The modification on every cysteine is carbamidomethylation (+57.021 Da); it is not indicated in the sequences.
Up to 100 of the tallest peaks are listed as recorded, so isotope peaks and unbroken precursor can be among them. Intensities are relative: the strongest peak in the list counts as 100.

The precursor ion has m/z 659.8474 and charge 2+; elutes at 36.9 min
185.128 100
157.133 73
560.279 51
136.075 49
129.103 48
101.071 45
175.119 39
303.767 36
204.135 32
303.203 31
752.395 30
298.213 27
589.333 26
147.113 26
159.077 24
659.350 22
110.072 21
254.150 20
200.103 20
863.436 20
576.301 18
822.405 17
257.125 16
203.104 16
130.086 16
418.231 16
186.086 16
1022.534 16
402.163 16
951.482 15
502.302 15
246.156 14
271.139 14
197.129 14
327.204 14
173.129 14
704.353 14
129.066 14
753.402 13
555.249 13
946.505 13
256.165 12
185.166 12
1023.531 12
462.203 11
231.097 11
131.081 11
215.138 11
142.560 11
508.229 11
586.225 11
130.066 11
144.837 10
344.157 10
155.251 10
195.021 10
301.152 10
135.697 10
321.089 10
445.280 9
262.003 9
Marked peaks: 101.07 -> imm Q, 129.10 -> y1-H2O, 130.09 -> y1-NH3, 131.08 -> a2, 147.11 -> y1, 159.08 -> b2, 204.14 -> y2, 254.15 -> b3-H2O, 303.20 -> y3, 418.23 -> y4, 576.30 -> y6, 704.35 -> y7
Possible identities:
* ASLTELQSADVGK, confident
Theoretical neutral mass: 1317.6776 Da
Precursor error: +2.0 ppm
Bonds covered: 7 of 12
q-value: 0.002
Order not fixed by the main ion series: A1-S2, L3-L6, S8-A9
Probable co-eluting peptide: ALIAAQYSGAQVK (2+, m/z 660.37): 185.13 -> b2, 298.21 -> b3, 445.28 -> y4, 502.30 -> y5, 589.33 -> y6, 752.40 -> y7, 946.51 -> b10, 1022.53 -> y10

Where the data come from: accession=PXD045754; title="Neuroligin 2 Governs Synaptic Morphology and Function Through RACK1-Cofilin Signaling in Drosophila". Species of origin: Drosophila melanogaster. Sample details: extract: affinity pull-down. The digest was prepared with trypsin. Instrument: Q Exactive, HCD.